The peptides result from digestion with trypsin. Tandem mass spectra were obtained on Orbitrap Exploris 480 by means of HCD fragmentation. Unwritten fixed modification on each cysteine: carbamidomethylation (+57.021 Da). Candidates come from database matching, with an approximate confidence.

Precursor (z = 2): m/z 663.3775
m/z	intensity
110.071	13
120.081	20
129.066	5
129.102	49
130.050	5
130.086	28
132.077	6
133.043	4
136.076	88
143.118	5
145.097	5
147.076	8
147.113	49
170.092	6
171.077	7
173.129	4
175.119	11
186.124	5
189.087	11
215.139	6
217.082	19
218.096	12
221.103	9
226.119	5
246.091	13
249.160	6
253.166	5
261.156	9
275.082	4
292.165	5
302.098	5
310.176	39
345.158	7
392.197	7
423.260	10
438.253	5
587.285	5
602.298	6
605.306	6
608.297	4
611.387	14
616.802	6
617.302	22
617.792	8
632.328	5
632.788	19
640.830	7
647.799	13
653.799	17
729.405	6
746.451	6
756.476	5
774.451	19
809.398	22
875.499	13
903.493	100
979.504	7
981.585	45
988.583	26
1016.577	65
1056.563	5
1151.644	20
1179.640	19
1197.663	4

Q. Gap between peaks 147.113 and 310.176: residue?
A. They sit 163.063 apart, and that matches tyrosine (Y) (residue mass 163.063).

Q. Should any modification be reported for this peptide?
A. The answer is no.

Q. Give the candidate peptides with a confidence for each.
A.
1. LREVLYELYK (99%)

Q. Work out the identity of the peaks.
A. [(147.113, "y1"), (310.176, "y2"), (423.260, "y3"), (1056.563, "y8"), (611.387, "b5"), (774.451, "b6"), (903.493, "b7"), (1016.577, "b8"), (1179.640, "b9"), (129.102, "y1-H2O"), (130.086, "y1-NH3"), (292.165, "y2-H2O"), (253.166, "b2-NH3"), (746.451, "a6"), (875.499, "a7"), (988.583, "a8"), (1151.644, "a9"), (136.076, "immonium Y")]

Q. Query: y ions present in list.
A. y1, y2, y3 and y8.

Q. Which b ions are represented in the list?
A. b5, b6, b7, b8 and b9.